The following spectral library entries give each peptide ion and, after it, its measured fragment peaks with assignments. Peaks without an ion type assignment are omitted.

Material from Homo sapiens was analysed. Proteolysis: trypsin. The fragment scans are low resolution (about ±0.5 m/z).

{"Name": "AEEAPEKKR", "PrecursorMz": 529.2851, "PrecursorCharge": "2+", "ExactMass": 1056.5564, "peakList": [[173.07, 16, "a2+"], [200.92, 32, "b2+"], [303.35, 7, "y2+"], [330.18, 19, "b3+"], [401.21, 15, "b4+"], [420.32, 25, "y7-H2O++"], [431.38, 19, "y3+"], [493.77, 8, "y8++"], [520.44, 15, "p-H2O++"], [657.41, 100, "y5+"], [658.52, 24, "y5+ isotope"], [728.43, 12, "y6+"], [857.47, 20, "y7+"], [883.48, 15, "b8+"]]}
How sure: confident, 99%

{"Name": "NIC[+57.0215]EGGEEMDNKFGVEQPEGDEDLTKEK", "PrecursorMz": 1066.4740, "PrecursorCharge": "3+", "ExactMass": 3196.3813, "peakList": [[618.48, 8, "y5+"], [630.99, 11, "y11++"], [689.63, 10, "b12++"], [862.64, 12, "y7+"], [889.39, 12, "b8+"], [1032.20, 22, "y18++"], [1034.69, 15, "y9+"], [1035.65, 10, "y9+ isotope"], [1089.62, 9, "y19++"], [1135.56, 12, "b10+"], [1168.56, 9, "b21++"], [1260.69, 100, "y11+"], [1261.65, 56, "y11+ isotope"], [1341.40, 31, "y24++"], [1397.72, 20, "b25++"], [1673.95, 13, "y15+"]]}
How sure: fairly confident, 90%